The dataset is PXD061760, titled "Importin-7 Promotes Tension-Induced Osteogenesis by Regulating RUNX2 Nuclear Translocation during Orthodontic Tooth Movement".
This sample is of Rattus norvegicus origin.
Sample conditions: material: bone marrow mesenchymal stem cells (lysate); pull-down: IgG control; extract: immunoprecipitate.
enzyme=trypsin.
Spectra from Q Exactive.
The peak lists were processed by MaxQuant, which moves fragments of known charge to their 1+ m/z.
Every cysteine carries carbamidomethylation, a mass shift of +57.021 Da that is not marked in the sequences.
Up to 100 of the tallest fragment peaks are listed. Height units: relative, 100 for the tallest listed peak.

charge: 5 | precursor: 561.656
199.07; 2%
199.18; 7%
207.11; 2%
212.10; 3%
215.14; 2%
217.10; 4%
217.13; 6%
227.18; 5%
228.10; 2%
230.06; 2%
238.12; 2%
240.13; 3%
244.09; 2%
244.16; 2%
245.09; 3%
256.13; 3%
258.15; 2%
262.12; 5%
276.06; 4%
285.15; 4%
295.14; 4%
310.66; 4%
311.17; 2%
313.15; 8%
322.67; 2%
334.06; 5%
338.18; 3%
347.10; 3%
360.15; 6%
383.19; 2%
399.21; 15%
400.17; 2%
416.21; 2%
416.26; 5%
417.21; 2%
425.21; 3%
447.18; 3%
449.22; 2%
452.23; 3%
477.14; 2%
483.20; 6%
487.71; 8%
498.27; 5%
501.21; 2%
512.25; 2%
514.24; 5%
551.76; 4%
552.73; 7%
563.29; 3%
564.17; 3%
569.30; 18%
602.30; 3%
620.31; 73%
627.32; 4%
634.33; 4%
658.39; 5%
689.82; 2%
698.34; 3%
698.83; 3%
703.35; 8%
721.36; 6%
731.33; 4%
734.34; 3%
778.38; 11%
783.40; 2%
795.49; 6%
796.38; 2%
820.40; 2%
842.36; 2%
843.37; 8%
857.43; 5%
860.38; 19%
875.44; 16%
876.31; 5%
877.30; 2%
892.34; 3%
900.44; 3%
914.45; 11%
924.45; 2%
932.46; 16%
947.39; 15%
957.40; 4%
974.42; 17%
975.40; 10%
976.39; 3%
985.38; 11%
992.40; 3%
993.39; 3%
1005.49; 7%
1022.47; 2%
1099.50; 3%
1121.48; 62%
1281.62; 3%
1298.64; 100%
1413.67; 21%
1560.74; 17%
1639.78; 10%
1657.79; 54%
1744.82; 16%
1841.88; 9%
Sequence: VASASGGSCDAPSPFN[+0.9840]HRPGSHLDSHR
Match confidence: near certain
Modifications: deamidation on N16
Calculated monoisotopic mass: 2803.2481 Da
Share of listed intensity explained: 38%
Bonds covered: 13 of 26
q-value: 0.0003
Neutral mass: 2803.244 Da
Residues whose order the peaks leave open: V1-S3, A4-S5, G6-D10, H17-R18, P19-H22, S25-R27
Fragment assignments: 238.12 int(APS-H2O); 240.13 b3-H2O; 256.13 int(APS); 258.15 b3; 311.17 b4-H2O; 338.18 int(SHL); 347.10 int(CDA); 360.15 int(PFN[+0.9840]); 399.21 y3; 416.21 b5; 447.18 int(SPFN[+0.9840]); 512.25 b7-H2O; 514.24 y4; 627.32 y5; 698.34 y12-H2O++; 698.83 y12-NH3++; 820.40 y14-H2O++; 892.34 b10; 1005.49 y9; 1281.62 y11-NH3; 1298.64 y11; 1413.67 y12; 1560.74 y13; 1639.78 y14-H2O; 1657.79 y14; 1744.82 y15; 1841.88 y16